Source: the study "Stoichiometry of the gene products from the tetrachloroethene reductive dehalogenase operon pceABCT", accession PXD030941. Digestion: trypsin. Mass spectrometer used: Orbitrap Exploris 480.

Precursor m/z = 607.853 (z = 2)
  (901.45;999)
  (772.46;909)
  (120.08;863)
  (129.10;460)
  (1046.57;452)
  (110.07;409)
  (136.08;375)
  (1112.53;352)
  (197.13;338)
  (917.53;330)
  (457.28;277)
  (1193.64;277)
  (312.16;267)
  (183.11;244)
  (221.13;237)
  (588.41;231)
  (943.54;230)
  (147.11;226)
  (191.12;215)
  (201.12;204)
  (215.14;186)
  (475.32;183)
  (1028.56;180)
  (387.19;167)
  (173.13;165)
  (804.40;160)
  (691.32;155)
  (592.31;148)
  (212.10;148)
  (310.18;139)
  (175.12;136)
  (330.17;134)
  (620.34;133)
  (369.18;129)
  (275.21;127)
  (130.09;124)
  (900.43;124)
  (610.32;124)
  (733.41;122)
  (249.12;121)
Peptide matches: {"LSEIPNITSIK": "very likely"}
PTMs: none
Calculated monoisotopic mass: 1213.6918 Da
Bonds covered: 4 of 10
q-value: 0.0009
Measured neutral mass: 1213.691 Da
Residues whose order the peaks leave open: L1-S2, P5-I10
Peak labels: 147.11 y(1) +K, 772.46 y(7), 201.12 b(2) +LS, 330.17 b(3) +E, 129.10 y(1)-H2O, 130.09 y(1)-NH3, 183.11 b(2)-H2O, 312.16 b(3)-H2O, 173.13 a(2)